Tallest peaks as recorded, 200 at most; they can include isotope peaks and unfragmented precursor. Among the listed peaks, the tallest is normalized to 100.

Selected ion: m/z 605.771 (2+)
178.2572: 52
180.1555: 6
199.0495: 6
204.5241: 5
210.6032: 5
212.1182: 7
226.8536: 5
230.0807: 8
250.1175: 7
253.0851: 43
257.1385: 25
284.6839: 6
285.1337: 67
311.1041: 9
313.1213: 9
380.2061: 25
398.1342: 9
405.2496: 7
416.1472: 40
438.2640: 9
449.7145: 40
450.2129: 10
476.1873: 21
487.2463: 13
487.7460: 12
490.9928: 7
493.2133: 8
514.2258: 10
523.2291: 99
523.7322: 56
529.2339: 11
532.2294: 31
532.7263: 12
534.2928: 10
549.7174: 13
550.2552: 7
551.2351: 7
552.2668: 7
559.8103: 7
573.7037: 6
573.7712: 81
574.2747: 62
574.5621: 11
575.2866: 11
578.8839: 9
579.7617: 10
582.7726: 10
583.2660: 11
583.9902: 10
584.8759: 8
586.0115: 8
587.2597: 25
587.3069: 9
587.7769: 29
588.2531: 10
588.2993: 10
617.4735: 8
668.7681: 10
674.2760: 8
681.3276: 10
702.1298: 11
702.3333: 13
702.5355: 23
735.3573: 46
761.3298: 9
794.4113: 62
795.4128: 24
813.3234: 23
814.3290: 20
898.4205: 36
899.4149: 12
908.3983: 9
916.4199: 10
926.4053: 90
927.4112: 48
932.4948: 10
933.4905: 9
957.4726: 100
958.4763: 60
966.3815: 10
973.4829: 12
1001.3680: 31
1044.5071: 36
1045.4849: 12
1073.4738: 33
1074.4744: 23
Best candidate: HFIAEHYM[Oxidation]F, probability 99%
PTMs: oxidation on M8; Molecular formula: C58H75N13O14S; Theoretical neutral mass: 1209.5277 Da; Intensity explained: 45%; Backbone bonds with an ion: 6 of 8; Protein match: Sphingolipid delta(4)-desaturase DES1 (DEGS1, O15121); Location: 228-236; Taxon: Homo sapiens; Observed mass: 1209.527 Da
Ion assignments: a2 = 257.14, b2 = 285.13, y2 = 313.12, b3-H2O = 380.21, b7^2 = 449.71, b7^2+i = 450.21, y3 = 476.19, b8-H2O^2 = 514.23, b8^2 = 523.23, b8^2+i = 523.73, p-CH4SO^2 = 573.77, p-CH4SO^2+i = 574.27, b6 = 735.36, y6 = 813.32, y6+i = 814.33, b7 = 898.42, y7-H2O = 908.40, y7 = 926.41, y7+i = 927.41, y8 = 1073.47, y8+i = 1074.47

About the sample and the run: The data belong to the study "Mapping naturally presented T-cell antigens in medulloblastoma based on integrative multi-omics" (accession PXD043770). Sample from Homo sapiens. Sample conditions: material: brain tumor tissue; clinical group: medulloblastoma; extract: HLA class I immunoprecipitation (W6/32). No protease digestion was performed before the peptides were measured. The instrument in this experiment was Orbitrap Fusion Lumos; ions were fragmented by CID.